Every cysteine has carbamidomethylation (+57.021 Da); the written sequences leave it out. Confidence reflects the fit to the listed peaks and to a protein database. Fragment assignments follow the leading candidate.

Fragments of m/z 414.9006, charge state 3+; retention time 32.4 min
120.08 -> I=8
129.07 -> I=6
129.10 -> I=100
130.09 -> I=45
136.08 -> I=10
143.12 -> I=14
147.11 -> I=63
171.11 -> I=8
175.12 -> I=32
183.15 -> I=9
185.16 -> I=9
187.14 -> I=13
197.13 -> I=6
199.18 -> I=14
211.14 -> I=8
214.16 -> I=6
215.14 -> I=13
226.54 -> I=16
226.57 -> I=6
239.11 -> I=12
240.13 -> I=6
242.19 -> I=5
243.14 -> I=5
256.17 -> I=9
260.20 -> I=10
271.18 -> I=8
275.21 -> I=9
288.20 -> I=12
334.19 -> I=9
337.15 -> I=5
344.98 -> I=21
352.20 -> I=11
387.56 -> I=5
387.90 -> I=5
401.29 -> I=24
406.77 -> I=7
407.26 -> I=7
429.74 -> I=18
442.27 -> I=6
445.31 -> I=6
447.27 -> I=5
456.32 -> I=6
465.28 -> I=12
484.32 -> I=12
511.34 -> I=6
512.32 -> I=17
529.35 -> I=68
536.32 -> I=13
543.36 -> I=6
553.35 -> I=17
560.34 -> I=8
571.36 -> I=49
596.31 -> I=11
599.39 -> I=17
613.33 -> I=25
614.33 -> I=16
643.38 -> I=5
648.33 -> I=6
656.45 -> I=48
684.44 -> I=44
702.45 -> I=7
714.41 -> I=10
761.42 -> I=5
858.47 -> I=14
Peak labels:
147.11 y1 +K
275.21 y2 +K
445.31 y4 +GI
560.34 y5 +D
239.11 b2 +HT
352.20 b3 +L
465.28 b4 +L
536.32 b5 +A
129.10 y1-18
130.09 y1-17
643.38 y6-64
714.41 y7-64
447.27 b4-18
Peptide call: HTLLAM[+15.9949]DGIKK (0.99)
Modified residues: oxidation on M6; Chemical formula: C54H95N15O16S; Precursor error: -0.2 ppm; Explained intensity: 29%; Cleavages seen: 8 of 10; Protein match: Cobalamin binding protein (Ferpe_1994, H9UEU9); Protein positions: 352-362; Observed mass: 1241.680 Da; Stretches of unproven order: H1-T2, G8-I9
Apparently also in the isolation window: KAIENGVQIIR, charge 3, m/z 414.25; its peaks: y1 175.12, y2 288.20, y3 401.29, b4 442.27, y4 529.35, b6 613.33

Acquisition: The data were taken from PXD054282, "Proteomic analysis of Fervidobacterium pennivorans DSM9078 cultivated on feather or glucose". This one is from Fervidobacterium pennivorans DSM 9078. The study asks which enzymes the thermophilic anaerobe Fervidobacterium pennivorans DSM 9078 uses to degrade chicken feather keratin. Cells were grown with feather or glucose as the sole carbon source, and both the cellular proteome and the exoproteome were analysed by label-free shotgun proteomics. Digestion was done with trypsin. Note that the instrument was Orbitrap Exploris 480.